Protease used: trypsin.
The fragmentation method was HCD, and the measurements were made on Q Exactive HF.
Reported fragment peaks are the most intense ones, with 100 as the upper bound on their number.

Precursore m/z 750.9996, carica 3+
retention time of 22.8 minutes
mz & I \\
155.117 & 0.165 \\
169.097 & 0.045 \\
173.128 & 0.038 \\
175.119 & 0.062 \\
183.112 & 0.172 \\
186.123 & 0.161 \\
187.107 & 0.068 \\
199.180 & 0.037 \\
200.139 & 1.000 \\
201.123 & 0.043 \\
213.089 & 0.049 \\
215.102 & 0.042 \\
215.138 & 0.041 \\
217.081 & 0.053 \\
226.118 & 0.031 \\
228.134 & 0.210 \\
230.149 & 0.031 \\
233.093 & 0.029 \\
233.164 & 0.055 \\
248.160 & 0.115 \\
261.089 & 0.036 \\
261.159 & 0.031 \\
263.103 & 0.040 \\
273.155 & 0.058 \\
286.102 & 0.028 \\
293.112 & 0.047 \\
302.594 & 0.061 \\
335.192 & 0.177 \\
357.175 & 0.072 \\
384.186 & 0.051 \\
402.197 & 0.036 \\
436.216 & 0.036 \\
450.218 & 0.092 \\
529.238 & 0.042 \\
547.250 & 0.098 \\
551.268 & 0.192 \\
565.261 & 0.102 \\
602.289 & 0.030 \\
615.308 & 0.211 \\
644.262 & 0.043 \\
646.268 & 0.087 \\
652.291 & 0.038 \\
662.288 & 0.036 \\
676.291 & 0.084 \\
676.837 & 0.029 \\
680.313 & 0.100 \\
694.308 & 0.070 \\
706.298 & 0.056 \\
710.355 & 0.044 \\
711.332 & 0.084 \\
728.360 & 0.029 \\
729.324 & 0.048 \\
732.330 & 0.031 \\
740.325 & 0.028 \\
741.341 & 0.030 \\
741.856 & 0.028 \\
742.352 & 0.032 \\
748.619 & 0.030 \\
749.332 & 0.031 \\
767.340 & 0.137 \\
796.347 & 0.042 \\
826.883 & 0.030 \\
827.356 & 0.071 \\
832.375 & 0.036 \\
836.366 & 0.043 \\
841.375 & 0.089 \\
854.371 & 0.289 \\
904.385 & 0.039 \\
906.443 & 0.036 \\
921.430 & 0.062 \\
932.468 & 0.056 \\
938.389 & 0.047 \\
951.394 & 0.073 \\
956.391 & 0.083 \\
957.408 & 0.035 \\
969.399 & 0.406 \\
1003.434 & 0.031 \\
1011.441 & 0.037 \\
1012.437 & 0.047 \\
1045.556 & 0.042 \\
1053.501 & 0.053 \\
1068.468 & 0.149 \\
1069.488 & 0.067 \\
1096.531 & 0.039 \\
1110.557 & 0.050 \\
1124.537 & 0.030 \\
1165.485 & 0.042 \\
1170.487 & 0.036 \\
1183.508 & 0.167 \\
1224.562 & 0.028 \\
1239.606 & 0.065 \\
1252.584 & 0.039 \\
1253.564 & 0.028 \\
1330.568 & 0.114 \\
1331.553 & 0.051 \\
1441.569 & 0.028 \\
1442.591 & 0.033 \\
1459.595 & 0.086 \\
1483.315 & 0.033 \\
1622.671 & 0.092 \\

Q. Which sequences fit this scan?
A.
1) NIESGKYEFDVDSSETDSTK (confidence 0.99)

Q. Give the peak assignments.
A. 248.160: y2 +TK | 335.192: y3 +S | 450.218: y4 +D | 551.268: y5 +T | 680.313: y6 +E | 767.340: y7 +S | 854.371: y8 +S | 969.399: y9 +D | 1068.468: y10 +V | 1330.568: y12 +FD | 1459.595: y13 +E | 1622.671: y14 +Y | 1012.437: y18(2+) | 228.134: b2 +NI | 357.175: b3 +E | 921.430: b8 | 230.149: y2-18 | 749.332: y7-18 | 836.366: y8-18 | 951.394: y9-18 | 1165.485: y11-18 | 1442.591: y13-17 | 1003.434: y18-18(2+) | 200.139: a2 | 186.123: GK internal | 187.107: DV-28 internal | 215.102: DV internal | 217.081: ES internal | 263.103: FD internal | 273.155: SGK internal | 293.112: YE internal | 402.197: ESGK internal | 436.216: SGKY internal